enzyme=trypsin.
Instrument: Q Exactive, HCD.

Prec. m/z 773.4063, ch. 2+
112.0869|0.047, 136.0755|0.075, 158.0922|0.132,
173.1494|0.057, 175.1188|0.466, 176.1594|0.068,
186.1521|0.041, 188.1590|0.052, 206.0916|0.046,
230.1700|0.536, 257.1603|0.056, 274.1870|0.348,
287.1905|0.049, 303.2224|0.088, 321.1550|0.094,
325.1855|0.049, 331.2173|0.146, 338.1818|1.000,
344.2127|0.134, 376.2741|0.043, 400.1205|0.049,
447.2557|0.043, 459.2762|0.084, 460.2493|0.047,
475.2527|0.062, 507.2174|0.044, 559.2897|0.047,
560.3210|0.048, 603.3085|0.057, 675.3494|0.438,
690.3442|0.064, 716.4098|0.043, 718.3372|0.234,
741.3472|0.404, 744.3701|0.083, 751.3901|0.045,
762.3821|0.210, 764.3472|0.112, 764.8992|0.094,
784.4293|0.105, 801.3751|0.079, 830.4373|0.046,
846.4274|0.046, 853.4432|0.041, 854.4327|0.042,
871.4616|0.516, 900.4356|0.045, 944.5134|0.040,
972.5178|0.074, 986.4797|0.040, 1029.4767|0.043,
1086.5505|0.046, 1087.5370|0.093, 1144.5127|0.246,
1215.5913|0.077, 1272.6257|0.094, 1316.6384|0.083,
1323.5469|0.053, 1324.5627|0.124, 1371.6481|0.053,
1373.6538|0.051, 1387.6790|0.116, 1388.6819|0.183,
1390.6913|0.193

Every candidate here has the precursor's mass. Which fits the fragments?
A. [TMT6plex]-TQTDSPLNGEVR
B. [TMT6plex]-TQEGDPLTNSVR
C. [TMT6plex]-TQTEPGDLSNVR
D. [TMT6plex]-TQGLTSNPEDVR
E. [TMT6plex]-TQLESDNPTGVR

The answer is A.

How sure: very strong, 99%
Fragment ions: 175.12 (y1+), 274.19 (y2+), 460.25 (y4+), 784.43 (y7+), 871.46 (y8+), 986.48 (y9+), 1087.54 (y10+), 1215.59 (y11+), 331.22 (b1+), 459.28 (b2+), 560.32 (b3+), 675.35 (b4+), 762.38 (b5+), 972.52 (b7+), 1086.55 (b8+), 1272.63 (b10+), 158.09 (y1-NH3+), 257.16 (y2-NH3+), 853.44 (y8-H2O+), 854.43 (y8-NH3+), 744.37 (b5-H2O+), 303.22 (a1+), 764.90 (parent-NH3++), 325.19 (internal-PLN), 112.09 (imm(R-NH3)), 230.17 (tag ion)